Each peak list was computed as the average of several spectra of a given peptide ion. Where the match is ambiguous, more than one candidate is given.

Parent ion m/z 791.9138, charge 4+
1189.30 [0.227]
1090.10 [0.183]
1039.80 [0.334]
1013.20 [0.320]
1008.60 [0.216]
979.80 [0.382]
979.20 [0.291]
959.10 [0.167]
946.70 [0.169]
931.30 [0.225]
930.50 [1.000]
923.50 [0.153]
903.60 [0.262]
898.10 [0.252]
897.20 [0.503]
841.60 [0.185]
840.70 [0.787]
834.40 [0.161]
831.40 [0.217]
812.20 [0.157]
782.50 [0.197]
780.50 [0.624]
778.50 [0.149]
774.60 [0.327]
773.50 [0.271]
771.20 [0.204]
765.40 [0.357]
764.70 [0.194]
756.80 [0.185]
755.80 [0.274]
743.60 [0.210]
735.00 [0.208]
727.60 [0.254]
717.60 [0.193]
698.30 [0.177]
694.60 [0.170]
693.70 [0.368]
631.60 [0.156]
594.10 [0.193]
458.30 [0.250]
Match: KTFPTVNPTTGEVIGHVAEGDRADVDLAVR
ID confidence: 99%
Molecular formula: C137H222N40O46 | Bond coverage: 9 of 29 | Protein: Aldehyde dehydrogenase X, mitochondrial (Aldh1b1, Q66HF8) | Position in protein: 54-83
Ions assigned: 930.50: y27^3 | 840.70: y16^2 or b16^2 | 897.20: y17^2 | 693.70: y20^3 | 1039.80: y20^2 | 1013.20: y29^3 | 458.30: y4 | 1189.30: y23^2 | 743.60: b14^2 or y14^2 | 594.10: y11^2 or b17^3 | 1090.10: y21^2 | 946.70: y18^2 | 812.20: y15^2 | 631.60: y18^3

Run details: The biological source of the sample is Rattus norvegicus. Fragmentation was carried out by CID. Fragments were measured at unit resolution, so match them within 0.5 m/z.